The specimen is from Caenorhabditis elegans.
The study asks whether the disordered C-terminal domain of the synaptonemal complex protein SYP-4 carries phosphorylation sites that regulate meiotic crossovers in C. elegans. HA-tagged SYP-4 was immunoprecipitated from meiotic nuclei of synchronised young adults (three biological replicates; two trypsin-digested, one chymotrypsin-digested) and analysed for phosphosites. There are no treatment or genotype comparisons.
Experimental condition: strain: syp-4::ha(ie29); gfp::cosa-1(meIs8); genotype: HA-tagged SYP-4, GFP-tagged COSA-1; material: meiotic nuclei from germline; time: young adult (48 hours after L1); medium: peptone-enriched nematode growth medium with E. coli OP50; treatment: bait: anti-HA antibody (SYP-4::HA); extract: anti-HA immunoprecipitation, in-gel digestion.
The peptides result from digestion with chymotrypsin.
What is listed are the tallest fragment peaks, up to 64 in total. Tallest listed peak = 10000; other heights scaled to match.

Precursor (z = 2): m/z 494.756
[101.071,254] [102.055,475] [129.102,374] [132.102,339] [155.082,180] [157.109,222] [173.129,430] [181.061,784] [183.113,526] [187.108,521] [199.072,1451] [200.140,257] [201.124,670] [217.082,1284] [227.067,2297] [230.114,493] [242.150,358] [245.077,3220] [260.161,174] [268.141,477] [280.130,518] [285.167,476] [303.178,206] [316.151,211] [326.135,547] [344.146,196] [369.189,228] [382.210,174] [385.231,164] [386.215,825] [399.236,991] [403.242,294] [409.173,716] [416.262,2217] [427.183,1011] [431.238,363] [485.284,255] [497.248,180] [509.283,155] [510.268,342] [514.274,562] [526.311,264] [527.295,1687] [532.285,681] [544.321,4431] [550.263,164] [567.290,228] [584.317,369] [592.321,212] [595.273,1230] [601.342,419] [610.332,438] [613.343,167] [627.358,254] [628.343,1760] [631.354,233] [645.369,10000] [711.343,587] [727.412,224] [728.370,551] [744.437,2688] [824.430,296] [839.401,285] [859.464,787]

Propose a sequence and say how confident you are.
EDVTQRQL - 99%

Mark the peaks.
132.10 = y1 | 260.16 = y2 | 416.26 = y3 | 544.32 = y4 | 645.37 = y5 | 744.44 = y6 | 859.46 = y7 | 245.08 = b2 | 344.15 = b3 | 242.15 = y2-18 | 399.24 = y3-17 | 526.31 = y4-18 | 527.30 = y4-17 | 627.36 = y5-18 | 628.34 = y5-17 | 727.41 = y6-17 | 227.07 = b2-18 | 326.14 = b3-18 | 427.18 = b4-18 | 711.34 = b6-18 | 839.40 = b7-18 | 102.06 = a1 | 217.08 = a2 | 316.15 = a3 | 173.13 = internal VT-28 | 183.11 = internal VT-18 | 201.12 = internal VT | 230.11 = internal TQ | 285.17 = internal QR | 386.22 = internal TQR | 485.28 = internal VTQR | 514.27 = internal TQRQ | 101.07 = Imm-Q

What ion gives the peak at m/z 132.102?
That's y1 at m/z 132.102, in other words the last residue (L), charge 1+.

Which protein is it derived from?
Glucosidase 2 subunit beta (CELE_ZK1307.8, G5EC87), residues 17 to 24.

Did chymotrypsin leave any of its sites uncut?
Zero.